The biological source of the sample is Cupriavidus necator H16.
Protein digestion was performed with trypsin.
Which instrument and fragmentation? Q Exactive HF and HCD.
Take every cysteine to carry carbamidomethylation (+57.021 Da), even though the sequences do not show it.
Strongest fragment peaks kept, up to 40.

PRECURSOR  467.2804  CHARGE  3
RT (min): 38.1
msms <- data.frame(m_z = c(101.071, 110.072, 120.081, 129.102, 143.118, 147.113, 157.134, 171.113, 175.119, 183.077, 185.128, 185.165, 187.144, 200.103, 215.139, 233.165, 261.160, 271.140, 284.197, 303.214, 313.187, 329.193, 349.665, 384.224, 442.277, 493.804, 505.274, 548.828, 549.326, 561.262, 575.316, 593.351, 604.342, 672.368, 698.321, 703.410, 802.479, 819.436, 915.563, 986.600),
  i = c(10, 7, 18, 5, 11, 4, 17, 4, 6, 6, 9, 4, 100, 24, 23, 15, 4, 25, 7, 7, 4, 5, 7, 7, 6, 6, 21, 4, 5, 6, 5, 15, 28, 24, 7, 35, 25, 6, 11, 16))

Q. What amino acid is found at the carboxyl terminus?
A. Lysine, symbol K.

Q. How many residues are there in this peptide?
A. Peptide length = 13 residues.

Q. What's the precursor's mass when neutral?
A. With 1.00728 as the proton mass, (m/z − 1.00728) × 3 = 1398.819 Da.

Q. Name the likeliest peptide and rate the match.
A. TLAQALVVVSDRK
Probability: 99%

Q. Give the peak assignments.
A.
  147.11 y1
  303.21 y2
  505.27 y4
  604.34 y5
  703.41 y6
  802.48 y7
  915.56 y8
  986.60 y9
  493.80 y9++
  593.35 y11++
  215.14 b2
  129.10 y1-H2O
  548.83 y10-H2O++
  187.14 a2
  157.13 int(LA-CO)
  185.13 int(LA)
  200.10 int(AQ)
  271.14 int(AQA)
  284.20 int(ALV)
  313.19 int(LAQ)
  384.22 int(LAQA)
  101.07 imm(Q)
  549.33 y10-H2O++ 13C

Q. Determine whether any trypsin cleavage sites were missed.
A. Yes, 1: after R12.